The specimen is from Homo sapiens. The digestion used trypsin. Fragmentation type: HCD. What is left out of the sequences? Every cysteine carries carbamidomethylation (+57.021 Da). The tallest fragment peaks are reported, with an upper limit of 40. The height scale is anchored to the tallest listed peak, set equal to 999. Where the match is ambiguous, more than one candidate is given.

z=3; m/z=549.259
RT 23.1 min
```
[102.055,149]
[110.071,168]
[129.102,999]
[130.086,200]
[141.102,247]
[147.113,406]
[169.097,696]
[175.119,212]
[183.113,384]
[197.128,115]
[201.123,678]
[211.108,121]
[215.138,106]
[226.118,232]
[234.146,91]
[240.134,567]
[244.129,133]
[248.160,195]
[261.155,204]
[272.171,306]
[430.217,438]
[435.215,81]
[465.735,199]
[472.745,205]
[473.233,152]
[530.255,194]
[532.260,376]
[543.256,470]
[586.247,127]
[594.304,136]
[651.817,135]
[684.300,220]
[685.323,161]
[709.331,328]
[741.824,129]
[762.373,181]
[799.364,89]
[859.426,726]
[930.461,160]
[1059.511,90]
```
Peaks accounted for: 147.113 is y1, 261.155 is y2, 472.745 is y8 2+, 1059.511 is y9, 530.255 is y9 2+, 594.304 is y10 2+, 651.817 is y11 2+, 709.331 is y12 2+, 129.102 is y1-H2O, 130.086 is y1-NH3, 244.129 is y2-NH3, 211.108 is b2-H2O, 684.300 is b12-H2O 2+, 741.824 is b13-NH3 2+, 102.055 is a1, 201.123 is a2, 543.256 is precursor-H2O 3+
Likeliest peptide: EVDDKDAPRTEENK (99%)
Elemental formula: C66H108N20O29; Share of listed intensity explained: 44%; Taxon: Homo sapiens; Precursor neutral mass: 1644.755 Da
Probably co-isolated: PAAPGGAGNTGTK/2 at m/z 549.78, with 169.097 is b2, 240.134 is b3, 248.160 is y2, 762.373 is y9, 859.426 is y10, 930.461 is y11